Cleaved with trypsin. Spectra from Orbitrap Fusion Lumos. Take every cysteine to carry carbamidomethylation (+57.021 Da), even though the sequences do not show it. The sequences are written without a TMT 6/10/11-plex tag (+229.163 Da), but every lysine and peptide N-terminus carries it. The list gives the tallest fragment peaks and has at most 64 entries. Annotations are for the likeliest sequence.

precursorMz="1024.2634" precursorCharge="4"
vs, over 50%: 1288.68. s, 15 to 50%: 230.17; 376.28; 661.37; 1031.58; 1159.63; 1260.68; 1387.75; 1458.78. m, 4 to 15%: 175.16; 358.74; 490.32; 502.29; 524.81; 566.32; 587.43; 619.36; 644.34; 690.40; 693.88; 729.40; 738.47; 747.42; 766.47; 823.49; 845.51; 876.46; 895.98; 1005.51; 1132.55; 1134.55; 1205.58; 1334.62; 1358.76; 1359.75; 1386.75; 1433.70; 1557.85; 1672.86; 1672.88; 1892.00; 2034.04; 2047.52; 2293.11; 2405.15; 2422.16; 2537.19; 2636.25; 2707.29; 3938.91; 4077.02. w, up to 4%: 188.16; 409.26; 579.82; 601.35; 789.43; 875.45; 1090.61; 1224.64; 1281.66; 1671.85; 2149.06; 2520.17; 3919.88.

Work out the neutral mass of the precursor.
(m/z − 1.00728) × 4 = 4093.024 Da.

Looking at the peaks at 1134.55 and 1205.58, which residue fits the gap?
With a residue mass of 71.04, alanine (A) matches the gap of 71.03.

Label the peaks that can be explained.
376.28 (y1 +K), 490.32 (y2 +N), 619.36 (y3 +E), 690.40 (y4 +A), 747.42 (y5 +G), 876.46 (y6 +E), 1005.51 (y7 +E), 1134.55 (y8 +E), 1205.58 (y9 +A), 1334.62 (y10 +E), 1433.70 (y11 +V), 895.98 (y12 2+ +K), 2034.04 (y14 +EN), 2149.06 (y15 +D), 2293.11 (y17 +GS), 2422.16 (y18 +E), 2537.19 (y19 +D), 2636.25 (y20 +V), 2707.29 (y21 +A), 587.43 (b1 +K), 358.74 (b2 2+ +E), 845.51 (b3 +E), 1031.58 (b5 +GE), 1159.63 (b6 +Q), 1288.68 (b7 +E), 1387.75 (b8 +V), 1458.78 (b9 +A), 1557.85 (b10 +V), 1672.88 (b11 +D), 601.35 (y3-H2O), 2405.15 (y18-NH3), 2520.17 (y19-NH3), 1260.68 (a7), 1359.75 (a8), 2047.52 (prec 2+), 230.17 (cleaved tag)

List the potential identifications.
KEEGEQEVAVDEGSDENKVEAEEEGAENK (99%)